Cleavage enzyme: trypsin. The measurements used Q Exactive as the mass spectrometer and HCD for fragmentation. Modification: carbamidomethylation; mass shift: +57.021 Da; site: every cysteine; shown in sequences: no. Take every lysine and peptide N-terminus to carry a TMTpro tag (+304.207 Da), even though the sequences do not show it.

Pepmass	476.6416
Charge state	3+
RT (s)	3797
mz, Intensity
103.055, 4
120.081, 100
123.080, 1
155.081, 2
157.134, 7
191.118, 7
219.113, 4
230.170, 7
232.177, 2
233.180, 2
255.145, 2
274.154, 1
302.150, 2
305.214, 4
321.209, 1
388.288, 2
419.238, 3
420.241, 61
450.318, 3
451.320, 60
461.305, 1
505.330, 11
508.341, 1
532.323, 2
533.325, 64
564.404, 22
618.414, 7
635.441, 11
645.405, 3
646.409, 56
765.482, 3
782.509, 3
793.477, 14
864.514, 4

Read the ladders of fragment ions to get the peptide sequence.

Precursor at m/z 476.6416 and 3+, hence neutral mass 1426.903 Da.

y ions: C-terminus first, starting mass water plus a proton (19.018):
y1 451.320: +432.302 = K(+304.21)
y2 564.404: +113.084 = L/I
y3 635.441: +71.037 = A
y4 782.509: +147.068 = F
Delta mass, final y ion to intact peptide (MH+): 645.40 = a gap, not read here

The b series is read from the N-terminus and starts from a proton (1.007):
b1 420.241: +419.234 = D with the terminal +304.21
b2 533.325: +113.084 = L/I
b3 646.409: +113.084 = L/I
b4 793.477: +147.068 = F
b5 864.514: +71.037 = A
From the final b ion to the whole peptide (MH+ minus water): 545.39 = a mass that would fit K(+304.21) + L/I

Spectrum assigned to DIIFAIK (calc. 1426.904 Da). Caveat: nothing in these steps tells L from I.

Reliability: 0.95
Peak identities: 120.081 immonium F; 533.325 b2; 420.241 b1; 451.320 y1; 646.409 b3; 564.404 y2; 793.477 b4; 635.441 y3; 505.330 a2; 191.118 internal-FA-CO; 618.414 a3; 305.214 tag ion; 864.514 b5; 219.113 internal-FA; 765.482 y4-NH3; 782.509 y4